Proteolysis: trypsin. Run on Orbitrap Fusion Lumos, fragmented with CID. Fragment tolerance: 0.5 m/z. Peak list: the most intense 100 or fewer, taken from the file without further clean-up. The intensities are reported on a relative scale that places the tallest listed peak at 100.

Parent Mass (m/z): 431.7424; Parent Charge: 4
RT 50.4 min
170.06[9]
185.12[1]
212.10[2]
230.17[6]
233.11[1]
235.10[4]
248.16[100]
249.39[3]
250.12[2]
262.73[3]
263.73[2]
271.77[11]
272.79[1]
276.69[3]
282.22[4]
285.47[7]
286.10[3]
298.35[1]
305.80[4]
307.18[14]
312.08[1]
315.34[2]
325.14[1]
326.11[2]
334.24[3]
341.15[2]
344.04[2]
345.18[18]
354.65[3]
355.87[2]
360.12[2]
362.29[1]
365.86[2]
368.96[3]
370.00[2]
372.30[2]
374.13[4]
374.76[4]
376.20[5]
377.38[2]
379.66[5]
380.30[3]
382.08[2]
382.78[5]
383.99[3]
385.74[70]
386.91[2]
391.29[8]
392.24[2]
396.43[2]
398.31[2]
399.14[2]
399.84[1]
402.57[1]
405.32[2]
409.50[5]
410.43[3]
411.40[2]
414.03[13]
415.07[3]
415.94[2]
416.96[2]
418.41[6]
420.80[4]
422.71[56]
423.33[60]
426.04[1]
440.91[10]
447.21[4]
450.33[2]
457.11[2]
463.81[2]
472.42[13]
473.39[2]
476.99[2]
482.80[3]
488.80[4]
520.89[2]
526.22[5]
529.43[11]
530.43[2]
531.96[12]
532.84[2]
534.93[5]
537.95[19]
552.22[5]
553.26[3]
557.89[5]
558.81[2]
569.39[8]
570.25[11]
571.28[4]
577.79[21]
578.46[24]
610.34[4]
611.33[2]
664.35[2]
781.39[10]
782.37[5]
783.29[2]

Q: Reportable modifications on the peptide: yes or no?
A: Yes. The peptide carries the following: a TMT 6/10/11-plex tag on K13.

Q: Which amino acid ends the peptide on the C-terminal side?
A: It is lysine (K).

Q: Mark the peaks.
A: 385.74 is y(8)^3+ | 422.71 is y(5)^2+ | 577.79 is y(8)^2+ | 537.95 is y(12)^3+ | 472.42 is y(6)^2+ | 570.25 is b(5) | 529.43 is y(7)^2+ | 781.39 is b(7) | 440.91 is b(8)^2+ | 391.29 is b(7)^2+ | 782.37 is b(7) 13C | 376.20 is y(1) | 571.28 is b(5) 13C | 610.34 is y(3) | 398.31 is b(3) | 611.33 is y(3) 13C

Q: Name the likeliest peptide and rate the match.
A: LFHTAPNVPHYAK[+229.1629], high

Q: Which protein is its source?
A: Methionine aminopeptidase 1 (METAP1, P53582), residues 299 to 311.

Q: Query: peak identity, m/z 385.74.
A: m/z 385.74 is due to y(8)^3+, that is, the last 8 residues (PNVPHYAK), charge 3+.

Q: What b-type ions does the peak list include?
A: b3, b5, b7 and b8.

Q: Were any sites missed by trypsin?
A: The peptide contains none.